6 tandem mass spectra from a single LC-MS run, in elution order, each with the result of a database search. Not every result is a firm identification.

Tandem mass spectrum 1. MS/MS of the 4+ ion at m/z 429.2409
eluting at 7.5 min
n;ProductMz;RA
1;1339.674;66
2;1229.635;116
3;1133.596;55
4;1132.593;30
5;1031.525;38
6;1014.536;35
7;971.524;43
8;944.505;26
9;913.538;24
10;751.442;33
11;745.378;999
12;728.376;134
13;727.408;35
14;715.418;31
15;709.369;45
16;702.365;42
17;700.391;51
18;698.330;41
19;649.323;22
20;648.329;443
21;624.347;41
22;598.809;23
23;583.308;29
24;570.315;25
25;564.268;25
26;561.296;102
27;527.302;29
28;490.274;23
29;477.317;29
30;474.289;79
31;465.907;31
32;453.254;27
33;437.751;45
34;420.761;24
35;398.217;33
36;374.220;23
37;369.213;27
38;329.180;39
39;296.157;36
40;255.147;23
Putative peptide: TRNLKNLYSSNLYK
Chance of being right: 55%
Assigned peaks: y5 (624.347), y10 (1229.635), b6 (727.408), b7²⁺ (420.761)

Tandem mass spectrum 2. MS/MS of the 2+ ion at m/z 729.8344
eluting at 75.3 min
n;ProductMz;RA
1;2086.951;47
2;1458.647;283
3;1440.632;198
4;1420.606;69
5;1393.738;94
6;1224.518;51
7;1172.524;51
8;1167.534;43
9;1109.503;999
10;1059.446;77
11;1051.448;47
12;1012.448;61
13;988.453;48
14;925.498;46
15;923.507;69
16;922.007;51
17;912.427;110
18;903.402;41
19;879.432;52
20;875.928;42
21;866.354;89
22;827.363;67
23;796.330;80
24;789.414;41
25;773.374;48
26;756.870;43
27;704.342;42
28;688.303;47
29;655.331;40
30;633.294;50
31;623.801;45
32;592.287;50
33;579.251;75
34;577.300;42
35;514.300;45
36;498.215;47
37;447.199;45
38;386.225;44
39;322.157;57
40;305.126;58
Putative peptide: WYPEEYEFAPK
Chance of being right: 60%
Assigned peaks: y8 (1012.448), y9 (1109.503), b3 (447.199), y8-NH3²⁺ (498.215), a2 (322.157)

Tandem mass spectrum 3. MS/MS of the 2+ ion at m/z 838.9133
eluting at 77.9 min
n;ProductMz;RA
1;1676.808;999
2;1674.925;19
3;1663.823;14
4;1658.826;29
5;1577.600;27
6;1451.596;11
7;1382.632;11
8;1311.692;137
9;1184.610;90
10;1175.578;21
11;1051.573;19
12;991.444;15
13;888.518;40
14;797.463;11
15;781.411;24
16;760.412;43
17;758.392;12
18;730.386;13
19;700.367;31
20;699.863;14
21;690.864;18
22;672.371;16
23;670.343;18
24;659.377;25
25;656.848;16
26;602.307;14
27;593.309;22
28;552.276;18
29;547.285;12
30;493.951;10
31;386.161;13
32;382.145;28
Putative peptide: DYSPYYKTIEELR
Chance of being right: 99%
Assigned peaks: y5 (659.377), y6 (760.412), y7 (888.518), y8 (1051.573), y10 (1311.692), y11²⁺ (699.863), y12²⁺ (781.411), y11-H2O²⁺ (690.864), precursor (1676.808)

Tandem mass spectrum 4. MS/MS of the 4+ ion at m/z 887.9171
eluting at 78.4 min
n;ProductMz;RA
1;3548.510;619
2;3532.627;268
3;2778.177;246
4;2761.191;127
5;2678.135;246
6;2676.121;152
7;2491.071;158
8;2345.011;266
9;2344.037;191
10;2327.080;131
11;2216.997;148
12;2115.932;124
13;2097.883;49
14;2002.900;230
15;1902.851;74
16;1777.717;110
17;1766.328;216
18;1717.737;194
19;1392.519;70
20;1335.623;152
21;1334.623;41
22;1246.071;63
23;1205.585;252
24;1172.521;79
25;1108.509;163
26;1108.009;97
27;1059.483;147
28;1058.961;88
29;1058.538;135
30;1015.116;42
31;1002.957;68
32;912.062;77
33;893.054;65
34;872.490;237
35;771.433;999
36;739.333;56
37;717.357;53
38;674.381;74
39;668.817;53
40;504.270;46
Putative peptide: NHEEEM(+15.99)KEFSNQVVGQVNVEM(+15.99)DATPGIDLTR
Chance of being right: 90%
Assigned peaks: y4 (504.270), y6 (674.381), y7 (771.433), y8 (872.490), y10 (1058.538), y11 (1205.585), y12 (1334.623), y13²⁺ (717.357), b14 (1717.737), b16 (1902.851), b18 (2115.932), b19²⁺ (1108.009), b20 (2344.037), b20²⁺ (1172.521), b21 (2491.071), b21²⁺ (1246.071), b23³⁺ (893.054), b24 (2778.177), b24-NH3 (2761.191), b19²⁺+i (1108.509)

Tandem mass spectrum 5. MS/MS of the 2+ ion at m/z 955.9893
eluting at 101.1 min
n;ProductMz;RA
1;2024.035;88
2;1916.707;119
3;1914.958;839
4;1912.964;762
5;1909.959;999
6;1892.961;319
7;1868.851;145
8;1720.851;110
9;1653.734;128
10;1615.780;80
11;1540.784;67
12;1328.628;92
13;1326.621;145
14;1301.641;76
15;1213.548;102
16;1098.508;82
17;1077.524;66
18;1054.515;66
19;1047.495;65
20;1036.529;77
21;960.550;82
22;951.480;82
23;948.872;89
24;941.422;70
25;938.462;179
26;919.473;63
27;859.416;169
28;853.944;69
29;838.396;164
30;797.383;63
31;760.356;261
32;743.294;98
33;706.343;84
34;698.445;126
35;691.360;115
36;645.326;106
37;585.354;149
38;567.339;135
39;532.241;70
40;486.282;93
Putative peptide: TGTIIVIDM(+15.99)LM(+15.99)ENISTK
Chance of being right: 90%
Assigned peaks: y6 (691.360), y7 (838.396), y8 (951.480), y9 (1098.508), y10 (1213.548), y11 (1326.621), b6 (585.354), b7 (698.445), b6-H2O (567.339)

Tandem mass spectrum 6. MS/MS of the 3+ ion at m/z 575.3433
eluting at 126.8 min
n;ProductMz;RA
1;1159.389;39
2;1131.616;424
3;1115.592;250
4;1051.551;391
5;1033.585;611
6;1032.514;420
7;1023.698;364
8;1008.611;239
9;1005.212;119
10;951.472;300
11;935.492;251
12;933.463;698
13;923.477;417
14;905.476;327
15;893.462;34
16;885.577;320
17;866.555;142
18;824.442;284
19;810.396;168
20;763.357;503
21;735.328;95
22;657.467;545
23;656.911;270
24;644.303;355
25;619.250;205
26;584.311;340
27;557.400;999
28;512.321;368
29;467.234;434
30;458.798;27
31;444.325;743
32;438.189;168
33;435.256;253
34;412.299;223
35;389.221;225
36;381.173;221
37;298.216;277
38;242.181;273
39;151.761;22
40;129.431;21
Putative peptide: ELKVSVAGGTQPLLLAK
Chance of being right: 60%
Assigned peaks: y4 (444.325), y5 (557.400), b12²⁺ (584.311), b9-NH3 (824.442)

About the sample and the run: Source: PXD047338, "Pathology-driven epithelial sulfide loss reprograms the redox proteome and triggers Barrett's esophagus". Material from Homo sapiens was analysed. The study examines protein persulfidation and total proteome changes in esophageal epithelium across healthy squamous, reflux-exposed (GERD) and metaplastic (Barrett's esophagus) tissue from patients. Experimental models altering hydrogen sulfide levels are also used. The sample: material: esophageal biopsy. Protease: trypsin. MS/MS acquired on timsTOF Pro 2.